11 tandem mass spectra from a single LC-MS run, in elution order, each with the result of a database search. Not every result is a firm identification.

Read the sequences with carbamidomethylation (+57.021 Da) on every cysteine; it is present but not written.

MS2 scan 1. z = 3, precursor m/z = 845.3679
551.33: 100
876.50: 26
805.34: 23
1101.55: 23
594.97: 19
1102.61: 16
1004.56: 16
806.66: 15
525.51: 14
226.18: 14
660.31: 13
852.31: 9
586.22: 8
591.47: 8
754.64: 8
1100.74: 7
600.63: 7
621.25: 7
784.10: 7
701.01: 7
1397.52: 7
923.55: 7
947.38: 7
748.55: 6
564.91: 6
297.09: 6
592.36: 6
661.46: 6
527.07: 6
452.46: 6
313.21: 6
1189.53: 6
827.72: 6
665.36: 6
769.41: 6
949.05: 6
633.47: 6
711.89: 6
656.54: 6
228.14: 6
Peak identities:
228.14 b3-H2O+
551.33 y13++
594.97 y14++
660.31 b8-NH3+
748.55 y8+
805.34 y9+
876.50 y10+
947.38 y11+
949.05 y23-H2O++
1004.56 y12+
1101.55 y13+
1102.61 y13+ iso1
Best hit: SGTADSTGPNDAGSGASPGAAGSGPTSGDK (strong)
Modified residues: none | Calculated mass: 2533.0801 Da | Backbone bonds with an ion: 7 of 29 | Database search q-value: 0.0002 | Stretches of unproven order: S1-A16, S23-K30

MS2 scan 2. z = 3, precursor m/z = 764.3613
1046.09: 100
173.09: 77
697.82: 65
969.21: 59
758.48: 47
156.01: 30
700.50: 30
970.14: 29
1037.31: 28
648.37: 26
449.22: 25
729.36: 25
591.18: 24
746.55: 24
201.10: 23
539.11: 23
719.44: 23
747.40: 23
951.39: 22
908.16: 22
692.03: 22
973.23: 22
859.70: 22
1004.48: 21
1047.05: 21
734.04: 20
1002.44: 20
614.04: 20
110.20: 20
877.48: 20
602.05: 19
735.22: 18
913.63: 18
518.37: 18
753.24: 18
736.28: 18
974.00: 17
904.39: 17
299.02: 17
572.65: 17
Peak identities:
110.20 H immonium
173.09 a2+
201.10 b2+
697.82 y18+++
758.48 p-H2O+++
859.70 y14++
908.16 y15-H2O++
913.63 y8+
969.21 b17++
1002.44 y17++
1004.48 b18++
1046.09 y18++
Best hit: SLSGNDFTKQYHDDQVTAHK (strong)
Modified residues: none | Calculated mass: 2290.0614 Da | Backbone bonds with an ion: 6 of 19 | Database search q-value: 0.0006 | Stretches of unproven order: S1-L2, G4-D6, F7-H12, D13-T17, H19-K20

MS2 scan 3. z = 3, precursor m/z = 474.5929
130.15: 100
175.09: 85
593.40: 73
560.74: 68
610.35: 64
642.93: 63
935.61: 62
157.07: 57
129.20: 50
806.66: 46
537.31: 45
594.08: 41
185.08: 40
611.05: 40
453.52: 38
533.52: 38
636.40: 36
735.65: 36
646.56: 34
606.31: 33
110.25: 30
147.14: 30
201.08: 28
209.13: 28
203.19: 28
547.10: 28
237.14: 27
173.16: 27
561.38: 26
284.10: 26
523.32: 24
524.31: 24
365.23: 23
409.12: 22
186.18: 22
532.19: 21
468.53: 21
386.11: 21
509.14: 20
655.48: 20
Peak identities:
129.20 y1-H2O+
147.14 y1+
175.09 a2+
203.19 b2+
468.53 y8++
523.32 y9-H2O++
532.19 y9++
537.31 y4+
560.74 y10++
610.35 y11++
636.40 y5+
735.65 y6+
806.66 y7+
935.61 y8+
Best hit: TTVGQEAVVKFDK (very strong)
Modified residues: none | Calculated mass: 1420.7562 Da | Backbone bonds with an ion: 9 of 12 | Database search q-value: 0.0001 | Stretches of unproven order: K10-D12

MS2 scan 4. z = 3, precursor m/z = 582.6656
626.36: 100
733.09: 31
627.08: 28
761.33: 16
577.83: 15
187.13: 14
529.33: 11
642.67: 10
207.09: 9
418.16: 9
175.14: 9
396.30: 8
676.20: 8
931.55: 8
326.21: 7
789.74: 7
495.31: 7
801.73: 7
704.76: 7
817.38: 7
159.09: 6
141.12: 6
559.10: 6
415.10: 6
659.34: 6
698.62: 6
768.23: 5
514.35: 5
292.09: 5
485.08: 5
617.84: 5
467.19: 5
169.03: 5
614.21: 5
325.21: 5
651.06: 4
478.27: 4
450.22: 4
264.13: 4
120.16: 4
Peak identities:
120.16 F immonium
141.12 a2+
169.03 b2+
175.14 y1+
264.13 b3-H2O+
396.30 b4+
418.16 y12+++
478.27 b5-NH3+
495.31 b5+
529.33 y10++
577.83 y11++
626.36 y12++
676.20 y13++
733.09 y14++
789.74 y15++
Best hit: APLNVPPPAGPSFGIRR (strong)
Modified residues: none | Calculated mass: 1744.9737 Da | Backbone bonds with an ion: 7 of 16 | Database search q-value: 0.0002 | Stretches of unproven order: A1-P2, P8-R16

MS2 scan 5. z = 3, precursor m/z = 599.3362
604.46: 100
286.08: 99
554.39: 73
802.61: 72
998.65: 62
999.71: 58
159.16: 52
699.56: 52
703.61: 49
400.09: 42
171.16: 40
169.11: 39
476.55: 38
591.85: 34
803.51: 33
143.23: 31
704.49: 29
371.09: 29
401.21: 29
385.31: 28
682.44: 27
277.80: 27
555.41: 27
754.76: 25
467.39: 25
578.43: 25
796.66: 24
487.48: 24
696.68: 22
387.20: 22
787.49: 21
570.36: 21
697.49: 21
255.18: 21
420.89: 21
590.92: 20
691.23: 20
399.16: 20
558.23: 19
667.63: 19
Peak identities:
143.23 a2+
171.16 b2+
286.08 b3+
399.16 b4+
400.09 b8++
604.46 y5+
699.56 y13++
703.61 y6+
802.61 y7+
803.51 y7+ iso1
998.65 y9+
Best hit: AVDIPSSQPVVVSQTIR (strong)
Modified residues: none | Calculated mass: 1794.9840 Da | Backbone bonds with an ion: 7 of 16 | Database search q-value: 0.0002 | Stretches of unproven order: A1-V2, P5-Q8, P9-V10, S13-R17

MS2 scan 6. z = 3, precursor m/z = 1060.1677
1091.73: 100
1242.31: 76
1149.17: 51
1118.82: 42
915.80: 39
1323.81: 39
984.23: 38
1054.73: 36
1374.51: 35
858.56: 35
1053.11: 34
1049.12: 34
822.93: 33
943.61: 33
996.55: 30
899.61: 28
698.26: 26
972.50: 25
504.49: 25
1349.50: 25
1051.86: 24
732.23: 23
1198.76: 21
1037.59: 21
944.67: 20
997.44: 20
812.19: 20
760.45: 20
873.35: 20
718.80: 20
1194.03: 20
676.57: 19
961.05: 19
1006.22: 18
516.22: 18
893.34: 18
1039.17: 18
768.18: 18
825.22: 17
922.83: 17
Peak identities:
516.22 b5-NH3+
732.23 y13++
915.80 b17++
943.61 y9+
944.67 y9+ iso1
972.50 b18++
984.23 y17++
1037.59 b10-NH3+
1091.73 y20++
1118.82 b20++
1149.17 y21++
1198.76 y22++
1242.31 y23++
1323.81 y24++
1349.50 y12+
1374.51 y25++
Best hit: DGQMTYSVDGTGPNRHINYEPSTLAEGLR (strong)
Modified residues: none | Calculated mass: 3177.4785 Da | Backbone bonds with an ion: 11 of 28 | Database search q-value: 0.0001 | Stretches of unproven order: D1-M4, G10-G12, P13-H16, Y19-E20, P21-R29

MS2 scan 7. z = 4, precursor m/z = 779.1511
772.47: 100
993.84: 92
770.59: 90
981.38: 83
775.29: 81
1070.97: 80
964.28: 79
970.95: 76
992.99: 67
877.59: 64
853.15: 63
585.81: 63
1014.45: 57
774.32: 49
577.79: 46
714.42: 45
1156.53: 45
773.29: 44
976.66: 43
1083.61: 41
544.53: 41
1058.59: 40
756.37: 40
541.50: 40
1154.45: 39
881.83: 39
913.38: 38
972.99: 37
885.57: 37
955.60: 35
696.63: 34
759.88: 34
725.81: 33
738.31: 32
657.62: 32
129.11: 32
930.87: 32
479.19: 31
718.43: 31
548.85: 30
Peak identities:
129.11 y1-H2O+
544.53 b10++
772.47 y7+
773.29 y7+ iso1
877.59 y16++
885.57 y8+
1014.45 y19++
1154.45 y11+
Best hit: TSDELKSVVQTGDMKLNLPTALDSAHQSK (strong)
Modified residues: none | Calculated mass: 3112.5710 Da | Backbone bonds with an ion: 5 of 28 | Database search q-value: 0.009 | Stretches of unproven order: T1-Q10, T11-D13, M14-L18, P19-A21, D23-K29

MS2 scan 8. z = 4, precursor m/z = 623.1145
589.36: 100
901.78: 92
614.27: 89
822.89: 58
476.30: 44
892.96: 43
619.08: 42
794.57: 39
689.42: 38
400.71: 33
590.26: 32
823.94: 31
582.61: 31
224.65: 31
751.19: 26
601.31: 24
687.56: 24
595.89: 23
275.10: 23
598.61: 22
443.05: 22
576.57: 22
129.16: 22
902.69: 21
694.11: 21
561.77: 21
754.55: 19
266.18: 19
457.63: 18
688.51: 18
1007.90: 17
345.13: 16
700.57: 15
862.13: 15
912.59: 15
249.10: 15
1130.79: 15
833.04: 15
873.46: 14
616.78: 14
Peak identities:
129.16 y1-H2O+
249.10 b2-NH3+
266.18 b2+
275.10 y2+
345.13 b3-H2O+ or b6++
400.71 y7++
476.30 b4+
582.61 y16+++
589.36 b5+
590.26 b5+ iso1
616.78 b12++
687.56 y6+
694.11 y12++
822.89 y15++
873.46 y16++
901.78 y17++
1007.90 y19++
Best hit: HQPILVGTGSIEKSELIGELLKK (very strong)
Modified residues: none | Calculated mass: 2488.4265 Da | Backbone bonds with an ion: 11 of 22 | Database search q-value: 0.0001 | Stretches of unproven order: H1-Q2, P3-I4, G9-I11, K13-L16, G18-L21

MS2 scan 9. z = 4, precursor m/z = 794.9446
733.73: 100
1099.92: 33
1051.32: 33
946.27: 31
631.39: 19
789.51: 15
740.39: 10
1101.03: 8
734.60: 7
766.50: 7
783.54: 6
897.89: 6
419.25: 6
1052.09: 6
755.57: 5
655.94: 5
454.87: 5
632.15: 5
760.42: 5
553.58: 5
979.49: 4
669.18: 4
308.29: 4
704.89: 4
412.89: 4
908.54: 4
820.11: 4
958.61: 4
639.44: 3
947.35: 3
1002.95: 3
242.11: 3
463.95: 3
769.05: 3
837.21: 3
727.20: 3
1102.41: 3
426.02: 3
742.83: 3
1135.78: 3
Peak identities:
242.11 a3+
631.39 y20+++
733.73 y23+++
740.39 b9+
755.57 y16++
908.54 b11+
946.27 y20++
979.49 b12+
1051.32 y22++
1099.92 y23++
Best hit: TPASGLAAAPAAPPLPGVQAEARPAATGLLLGGGR (strong)
Modified residues: none | Calculated mass: 3175.7466 Da | Backbone bonds with an ion: 6 of 34 | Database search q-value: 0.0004 | Stretches of unproven order: T1-A9, P10-A11, P14-L15, P16-Q19, A20-R35

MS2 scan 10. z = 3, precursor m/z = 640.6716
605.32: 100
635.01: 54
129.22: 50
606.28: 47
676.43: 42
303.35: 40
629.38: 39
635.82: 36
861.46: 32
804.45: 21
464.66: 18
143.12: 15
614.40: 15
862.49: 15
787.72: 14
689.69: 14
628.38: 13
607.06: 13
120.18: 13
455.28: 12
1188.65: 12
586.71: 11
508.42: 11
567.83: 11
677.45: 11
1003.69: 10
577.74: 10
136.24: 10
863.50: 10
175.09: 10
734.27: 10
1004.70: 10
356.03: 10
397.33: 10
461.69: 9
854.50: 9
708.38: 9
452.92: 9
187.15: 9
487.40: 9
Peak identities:
120.18 F immonium
129.22 a2+
175.09 y1+
303.35 y5++ or b6++
508.42 y4+
605.32 b6+ or y5+
635.01 p-H2O+++
676.43 y6+
677.45 y6+ iso1
804.45 y7+ or b8+
861.46 y8+
862.49 y8+ iso1
1003.69 y10+
Best hit: GVDDAFKAIAAGQAPFVSR (strong)
Modified residues: none | Calculated mass: 1918.9901 Da | Backbone bonds with an ion: 5 of 18 | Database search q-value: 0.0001 | Stretches of unproven order: G1-I9, G12-Q13, A14-P15, F16-S18

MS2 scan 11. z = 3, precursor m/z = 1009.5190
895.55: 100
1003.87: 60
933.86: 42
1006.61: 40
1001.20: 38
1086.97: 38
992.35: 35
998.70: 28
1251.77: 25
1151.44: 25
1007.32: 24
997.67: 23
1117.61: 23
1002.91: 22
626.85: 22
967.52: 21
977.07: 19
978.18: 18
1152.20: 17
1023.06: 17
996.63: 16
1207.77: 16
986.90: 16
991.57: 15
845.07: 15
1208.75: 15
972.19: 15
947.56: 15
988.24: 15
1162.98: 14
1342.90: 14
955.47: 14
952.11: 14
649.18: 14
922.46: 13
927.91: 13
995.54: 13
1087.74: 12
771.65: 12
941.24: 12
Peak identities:
895.55 y26+++
933.86 y27+++
955.47 a10+
1003.87 p-H2O+++
1023.06 y19++
1086.97 y21++
1151.44 y22++
1162.98 b23++
1207.77 y23++
1251.77 y12+
Best hit: VEDPGDLEGAIQDVLSHPGPALLDVVTNR (weak)

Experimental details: Biological source: Methylorubrum extorquens PA1. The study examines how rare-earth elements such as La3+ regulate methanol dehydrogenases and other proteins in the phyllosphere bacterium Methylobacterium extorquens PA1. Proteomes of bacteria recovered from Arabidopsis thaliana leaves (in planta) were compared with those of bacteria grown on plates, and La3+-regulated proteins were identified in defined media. Sample details: strain: PA1; material: bacterial cells; setting: in planta (Arabidopsis thaliana phyllosphere). The digesting enzyme was trypsin. Acquisition: HCD on Orbitrap Fusion. The fragment scans are low resolution (about ±0.5 m/z).